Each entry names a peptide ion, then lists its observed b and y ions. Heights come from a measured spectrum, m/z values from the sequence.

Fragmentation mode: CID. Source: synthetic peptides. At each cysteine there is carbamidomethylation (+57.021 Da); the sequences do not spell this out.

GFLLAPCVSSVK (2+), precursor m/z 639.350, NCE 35
> 205.097: 2 = b2
> 246.181: 1 = y2
> 318.181: 17 = b3
> 333.213: 2 = y3
> 340.176: 1 = y6^2
> 420.245: 4 = y4
> 424.221: 1 = y8^2
> 431.265: 13 = b4
> 480.763: 1 = y9^2
> 502.302: 52 = b5
> 519.314: 1 = y5
> 537.305: 11 = y10^2
> 599.355: 1 = b6
> 610.839: 2 = y11^2
> 679.344: 1 = y6
> 759.386: 1 = b7
> 776.397: 100 = y7
> 847.434: 44 = y8
> 858.454: 4 = b8
> 945.486: 3 = b9
> 960.518: 16 = y9
> 1032.518: 1 = b10
> 1073.602: 1 = y10
> 1131.587: 2 = b11
> 1220.671: 1 = y11

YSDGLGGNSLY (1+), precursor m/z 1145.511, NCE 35
> 366.130: 5 = b3
> 382.197: 2 = y3
> 423.151: 2 = b4
> 496.240: 2 = y4
> 536.235: 6 = b5
> 553.262: 3 = y5
> 593.257: 10 = b6
> 610.283: 15 = y6
> 650.278: 6 = b7
> 723.367: 5 = y7
> 764.321: 20 = b8
> 780.389: 16 = y8
> 851.353: 24 = b9
> 895.416: 17 = y9
> 964.437: 100 = b10
> 982.448: 4 = y10

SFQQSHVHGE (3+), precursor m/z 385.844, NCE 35
> 148.060: 1 = y1
> 205.082: 2 = y2
> 235.108: 32 = b2
> 333.154: 3 = y6^2
> 342.141: 2 = y3
> 358.162: 3 = b6^2
> 363.166: 2 = b3
> 397.183: 12 = y7^2
> 441.209: 2 = y4
> 461.212: 100 = y8^2
> 476.225: 4 = b8^2
> 491.225: 1 = b4
> 534.747: 27 = y9^2
> 578.257: 1 = b5
> 578.268: 1 = y5
> 665.300: 2 = y6
> 715.316: 1 = b6
> 793.359: 1 = y7

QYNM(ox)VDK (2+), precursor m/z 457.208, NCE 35
> 147.113: 43 = y1
> 262.140: 92 = y2
> 292.129: 17 = b2
> 311.647: 29 = y5^2
> 361.208: 100 = y3
> 393.179: 17 = y6^2
> 406.172: 9 = b3
> 508.244: 29 = y4
> 553.208: 7 = b4
> 622.286: 63 = y5
> 652.276: 22 = b5
> 767.303: 42 = b6
> 785.350: 8 = y6

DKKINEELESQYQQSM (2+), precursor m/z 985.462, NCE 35
> 365.149: 7 = y3
> 372.224: 4 = b3
> 485.308: 11 = b4
> 493.208: 6 = y4
> 550.285: 1 = b9^2
> 599.351: 7 = b5
> 656.271: 15 = y5
> 728.394: 19 = b6
> 739.362: 3 = b12^2
> 784.329: 8 = y6
> 803.391: 12 = b13^2
> 857.436: 27 = b7
> 863.901: 1 = y14^2
> 867.421: 33 = b14^2
> 871.361: 27 = y7
> 910.937: 28 = b15^2
> 927.949: 100 = y15^2
> 970.520: 31 = b8
> 1000.404: 9 = y8
> 1099.563: 83 = b9
> 1113.488: 17 = y9
> 1186.595: 22 = b10
> 1242.531: 8 = y10
> 1314.654: 42 = b11
> 1371.573: 5 = y11
> 1477.717: 35 = b12
> 1485.616: 10 = y12
> 1598.700: 5 = y13
> 1605.776: 29 = b13
> 1726.795: 7 = y14
> 1733.834: 1 = b14
> 1820.866: 1 = b15

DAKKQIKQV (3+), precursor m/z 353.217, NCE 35
> 118.086: 5 = y1
> 187.071: 2 = b2
> 222.134: 1 = b4^2
> 244.166: 1 = y4^2
> 246.145: 2 = y2
> 286.164: 3 = b5^2
> 308.195: 27 = y5^2
> 315.166: 100 = b3
> 342.706: 3 = b6^2
> 372.242: 5 = y6^2
> 374.240: 3 = y3
> 406.753: 11 = b7^2
> 436.290: 14 = y7^2
> 443.261: 8 = b4
> 470.782: 39 = b8^2
> 471.808: 29 = y8^2
> 487.324: 4 = y4
> 571.320: 1 = b5
> 615.382: 1 = y5
> 684.404: 1 = b6
> 743.477: 1 = y6
> 812.499: 1 = b7

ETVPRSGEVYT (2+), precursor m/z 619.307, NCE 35
> 231.098: 2 = b2
> 283.129: 47 = y2
> 292.164: 1 = b5^2
> 330.166: 8 = b3
> 364.190: 8 = b7^2
> 382.197: 5 = y3
> 406.201: 1 = y7^2
> 427.219: 1 = b4
> 428.712: 1 = b8^2
> 454.727: 24 = y8^2
> 478.246: 9 = b9^2
> 504.261: 14 = y9^2
> 511.240: 5 = y4
> 554.785: 1 = y10^2
> 559.777: 100 = b10^2
> 568.261: 2 = y5
> 583.320: 6 = b5
> 655.293: 4 = y6
> 670.352: 1 = b6
> 727.373: 1 = b7
> 811.394: 17 = y7
> 856.416: 13 = b8
> 908.447: 95 = y8
> 955.484: 85 = b9
> 1007.516: 9 = y9
> 1108.563: 1 = y10
> 1118.548: 11 = b10

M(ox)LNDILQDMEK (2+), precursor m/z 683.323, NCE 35
> 261.127: 13 = b2
> 276.155: 4 = y2
> 325.644: 1 = y5^2
> 375.170: 7 = b3
> 382.186: 1 = y6^2
> 407.196: 10 = y3
> 490.197: 22 = b4
> 496.242: 1 = y8^2
> 522.223: 40 = y4
> 553.263: 3 = y9^2
> 603.281: 30 = b5
> 609.805: 2 = y10^2
> 650.281: 50 = y5
> 716.365: 13 = b6
> 763.365: 100 = y6
> 844.423: 12 = b7
> 876.450: 22 = y7
> 959.450: 8 = b8
> 991.477: 32 = y8
> 1090.491: 6 = b9
> 1105.519: 60 = y9
> 1218.604: 4 = y10
> 1219.533: 10 = b10

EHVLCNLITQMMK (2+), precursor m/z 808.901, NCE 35
> 267.109: 19 = b2
> 278.153: 10 = y2
> 366.177: 42 = b3
> 376.196: 11 = y6^2
> 377.171: 6 = b6^2
> 409.194: 24 = y3
> 479.261: 21 = b4
> 490.255: 8 = b8^2
> 537.252: 44 = y4
> 626.317: 16 = y10^2
> 638.300: 72 = y5
> 639.292: 42 = b5
> 670.328: 25 = b11^2
> 735.849: 66 = b12^2
> 744.380: 100 = y12^2
> 751.384: 78 = y6
> 753.335: 34 = b6
> 864.468: 26 = y7
> 866.419: 18 = b7
> 978.511: 56 = y8
> 979.503: 59 = b8
> 1080.551: 22 = b9
> 1138.542: 85 = y9
> 1208.609: 9 = b10
> 1251.626: 85 = y10
> 1339.650: 13 = b11
> 1350.694: 53 = y11
> 1470.690: 33 = b12
> 1487.753: 10 = y12

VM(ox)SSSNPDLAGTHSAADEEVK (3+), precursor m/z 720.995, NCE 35
> 246.181: 1 = y2
> 247.111: 4 = b2
> 310.150: 1 = y5^2
> 334.143: 1 = b3
> 375.224: 1 = y3
> 381.187: 1 = y7^2
> 421.175: 1 = b4
> 493.233: 1 = y9^2
> 504.266: 3 = y4
> 508.207: 1 = b5
> 572.267: 2 = y11^2
> 607.786: 1 = y12^2
> 619.293: 1 = y5
> 622.250: 5 = b6
> 657.293: 2 = b13^2
> 664.328: 3 = y13^2
> 690.330: 1 = y6
> 736.328: 1 = b15^2
> 761.368: 2 = y7
> 770.368: 11 = y15^2
> 827.389: 7 = y16^2
> 829.360: 3 = b17^2
> 834.330: 1 = b8
> 848.400: 2 = y8
> 870.905: 12 = y17^2
> 893.881: 1 = b18^2
> 914.421: 14 = y18^2
> 947.414: 1 = b9
> 957.937: 100 = y19^2
> 958.402: 100 = b19^2
> 985.458: 1 = y9
> 1007.937: 1 = b20^2
> 1018.451: 1 = b10
> 1031.455: 2 = y20^2
> 1075.472: 1 = b11
> 1086.506: 1 = y10
> 1143.528: 2 = y11
> 1176.520: 1 = b12
> 1214.565: 1 = y12
> 1313.579: 1 = b13
> 1327.649: 1 = y13
> 1442.676: 1 = y14
> 1471.648: 1 = b15
> 1539.729: 1 = y15

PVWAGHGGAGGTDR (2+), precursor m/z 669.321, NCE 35
> 197.128: 1 = b2
> 290.146: 1 = y2
> 317.151: 1 = y7^2
> 353.177: 1 = b7^2
> 383.208: 12 = b3
> 391.194: 3 = y3
> 414.191: 5 = y9^2
> 417.206: 1 = b9^2
> 442.702: 6 = y10^2
> 448.215: 2 = y4
> 454.245: 17 = b4
> 474.228: 3 = b11^2
> 478.221: 6 = y11^2
> 505.237: 11 = y5
> 511.266: 9 = b5
> 571.260: 100 = y12^2
> 576.274: 17 = y6
> 582.265: 11 = b13^2
> 620.794: 18 = y13^2
> 633.295: 17 = y7
> 648.325: 28 = b6
> 690.317: 42 = y8
> 705.347: 6 = b7
> 762.368: 3 = b8
> 827.375: 22 = y9
> 833.405: 8 = b9
> 884.397: 45 = y10
> 890.427: 5 = b10
> 947.448: 5 = b11
> 955.434: 29 = y11
> 1048.496: 3 = b12
> 1141.513: 14 = y12
> 1163.523: 15 = b13
> 1240.582: 5 = y13

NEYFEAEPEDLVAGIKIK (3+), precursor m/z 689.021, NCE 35
> 244.093: 6 = b2
> 251.192: 1 = y4^2
> 260.197: 1 = y2
> 279.702: 1 = y5^2
> 315.221: 1 = y6^2
> 388.292: 1 = y3
> 407.156: 14 = b3
> 421.297: 1 = y8^2
> 478.811: 1 = y9^2
> 501.376: 1 = y4
> 543.332: 1 = y10^2
> 554.225: 4 = b4
> 558.397: 2 = y5
> 591.858: 11 = y11^2
> 629.434: 2 = y6
> 656.380: 7 = y12^2
> 683.267: 1 = b5
> 691.898: 1 = y13^2
> 728.503: 1 = y7
> 754.304: 1 = b6
> 756.419: 22 = y14^2
> 829.954: 67 = y15^2
> 841.587: 1 = y8
> 883.347: 1 = b7
> 903.433: 1 = b16^2
> 911.485: 100 = y16^2
> 956.614: 1 = y9
> 959.975: 1 = b17^2
> 976.007: 2 = y17^2
> 1085.656: 1 = y10
> 1109.442: 1 = b9
> 1182.709: 1 = y11
> 1224.469: 1 = b10
> 1311.752: 1 = y12
> 1337.553: 1 = b11
> 1382.789: 1 = y13
> 1436.622: 1 = b12
> 1507.659: 1 = b13
> 1564.680: 1 = b14